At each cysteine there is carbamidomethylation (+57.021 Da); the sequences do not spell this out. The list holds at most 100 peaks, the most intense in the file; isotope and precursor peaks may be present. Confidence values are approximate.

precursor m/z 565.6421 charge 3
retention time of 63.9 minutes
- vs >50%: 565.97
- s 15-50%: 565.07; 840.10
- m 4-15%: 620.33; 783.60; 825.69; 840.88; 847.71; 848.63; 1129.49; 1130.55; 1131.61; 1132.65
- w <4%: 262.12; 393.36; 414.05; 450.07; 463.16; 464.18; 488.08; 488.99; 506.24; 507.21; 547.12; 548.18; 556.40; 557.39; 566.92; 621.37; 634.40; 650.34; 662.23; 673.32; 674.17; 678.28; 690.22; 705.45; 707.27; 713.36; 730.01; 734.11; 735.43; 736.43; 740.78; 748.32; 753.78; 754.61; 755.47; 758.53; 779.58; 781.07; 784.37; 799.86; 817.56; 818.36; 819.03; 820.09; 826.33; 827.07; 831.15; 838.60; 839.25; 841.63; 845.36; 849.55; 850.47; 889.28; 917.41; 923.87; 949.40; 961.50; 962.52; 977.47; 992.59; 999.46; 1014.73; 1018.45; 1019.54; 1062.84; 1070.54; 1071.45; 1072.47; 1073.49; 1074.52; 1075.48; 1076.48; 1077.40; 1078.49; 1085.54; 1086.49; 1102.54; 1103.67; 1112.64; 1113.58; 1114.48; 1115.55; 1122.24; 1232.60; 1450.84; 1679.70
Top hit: YGILRDDVLQLFDK - 99%
Modifications: none
Elemental formula: C78H123N19O23
Calculated mass: 1693.9039 Da
Error: +0.3 ppm
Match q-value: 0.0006
Protein match: GTPase-activating protein BEM3 (BEM3, P32873)
Protein positions: 659-672
Protein's organism: Saccharomyces cerevisiae
Neutral mass: 1693.904 Da
Fragment annotation: 262.12 y2 | 464.18 c4 | 506.24 z4 | 620.33 c5 | 634.40 z5 | 650.34 y5 | 730.01 z12 2+ | 735.43 c6 | 758.53 z13 2+ | 783.60 c13 2+ | 949.40 c8 | 961.50 z8 | 977.47 y8 | 1076.48 z9 | 1232.60 z10 | 1450.84 c12

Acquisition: The material is from Saccharomyces cerevisiae. Conditions of this sample: material: chromatin fraction. For digestion, trypsin was used. Fragment spectra were generated by EThcD and measured on Orbitrap Fusion. Fragment tolerance: 0.5 m/z.